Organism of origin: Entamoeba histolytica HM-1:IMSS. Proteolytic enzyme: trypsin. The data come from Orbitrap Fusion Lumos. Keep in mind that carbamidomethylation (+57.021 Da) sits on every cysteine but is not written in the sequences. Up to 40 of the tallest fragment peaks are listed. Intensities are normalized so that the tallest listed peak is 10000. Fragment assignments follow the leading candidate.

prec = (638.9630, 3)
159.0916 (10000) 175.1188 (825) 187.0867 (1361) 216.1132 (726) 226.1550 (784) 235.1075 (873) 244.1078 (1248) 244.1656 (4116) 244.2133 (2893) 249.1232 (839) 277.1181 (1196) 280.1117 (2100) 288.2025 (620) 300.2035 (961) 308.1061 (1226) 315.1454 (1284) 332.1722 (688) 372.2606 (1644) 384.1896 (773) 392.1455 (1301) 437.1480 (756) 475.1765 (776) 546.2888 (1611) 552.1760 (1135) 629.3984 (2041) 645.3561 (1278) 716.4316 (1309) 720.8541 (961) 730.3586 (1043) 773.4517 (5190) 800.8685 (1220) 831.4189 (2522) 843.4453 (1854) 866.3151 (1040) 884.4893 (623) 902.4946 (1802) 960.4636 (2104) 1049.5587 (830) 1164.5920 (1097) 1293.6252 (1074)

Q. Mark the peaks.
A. {"y2": 244.1656, "y3": 372.2606, "y6": 629.3984, "y7": 716.4316, "y8": 773.4517, "y9": 902.4946, "y10": 1049.5587, "y11": 1164.5920, "y12": 1293.6252, "y13^2+": 720.8541, "y14^2+": 800.8685, "b3": 315.1454, "b4": 475.1765, "b7": 866.3151, "y2-H2O": 226.1550, "y9-H2O": 884.4893, "int. GW-CO": 216.1132, "int. GW": 244.1078, "int. FE-CO": 249.1232, "int. FE": 277.1181, "int. CF-CO": 280.1117, "int. CF": 308.1061, "int. FED": 392.1455, "int. CFE": 437.1480, "int. CFED": 552.1760, "immonium W": 159.0916}

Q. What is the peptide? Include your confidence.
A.
  AGWCFEDFEGSGSIKPK - 0.99
Probable second peptide in the scan: IKEETEIIEGEVEELR, 3+, precursor 639.33. Ions: y1 175.1188, y2 288.2025, y4 546.2888, y5 645.3561, b6 730.3586, y7 831.4189, b7 843.4453, y8 960.4636